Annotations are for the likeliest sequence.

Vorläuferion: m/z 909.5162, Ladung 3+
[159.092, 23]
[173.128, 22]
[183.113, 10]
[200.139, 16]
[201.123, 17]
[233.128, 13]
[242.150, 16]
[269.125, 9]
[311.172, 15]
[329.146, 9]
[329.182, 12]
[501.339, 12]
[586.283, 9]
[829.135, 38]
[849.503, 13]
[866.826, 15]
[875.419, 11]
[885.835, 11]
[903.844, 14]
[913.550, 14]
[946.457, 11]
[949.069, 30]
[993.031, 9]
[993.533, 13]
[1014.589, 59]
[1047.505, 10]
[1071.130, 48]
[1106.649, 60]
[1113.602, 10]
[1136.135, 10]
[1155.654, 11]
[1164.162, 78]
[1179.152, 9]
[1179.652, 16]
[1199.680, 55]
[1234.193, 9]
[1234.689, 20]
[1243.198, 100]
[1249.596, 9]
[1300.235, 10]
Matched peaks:
* 501.339 = y5
* 849.503 = y15^2
* 913.550 = y16^2
* 949.069 = y17^2
* 1014.589 = y18^2
* 1071.130 = y19^2
* 1106.649 = y20^2
* 1164.162 = y21^2
* 1199.680 = y22^2
* 1243.198 = y23^2
* 829.135 = y23^3
* 866.826 = y24^3
* 885.835 = y25^3
* 242.150 = b3
* 329.182 = b4
* 586.283 = b7
* 1113.602 = b21^2
* 200.139 = y2-H2O
* 201.123 = y2-NH3
* 1155.654 = y21-NH3^2
* 1234.193 = y23-H2O^2
* 1234.689 = y23-NH3^2
* 311.172 = b4-H2O
* 903.844 = prec-NH3^3
Suggested sequence: AGISADALMAKISIQNRRTLDLIGAK (90%)
Calculated mass: 2725.5273 Da | Explained intensity: 78% | Cleavages seen: 12 of 25 | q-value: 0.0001 | Measured neutral mass: 2725.527 Da

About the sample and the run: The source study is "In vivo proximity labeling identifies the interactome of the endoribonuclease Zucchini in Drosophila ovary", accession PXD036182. Organism(s): Drosophila melanogaster. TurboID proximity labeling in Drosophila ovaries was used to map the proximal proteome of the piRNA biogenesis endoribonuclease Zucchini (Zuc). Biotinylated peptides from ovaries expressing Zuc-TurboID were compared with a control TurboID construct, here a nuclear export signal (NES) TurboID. Proteins were proteolysed with trypsin. Fragment spectra were generated by HCD and measured on Orbitrap Eclipse.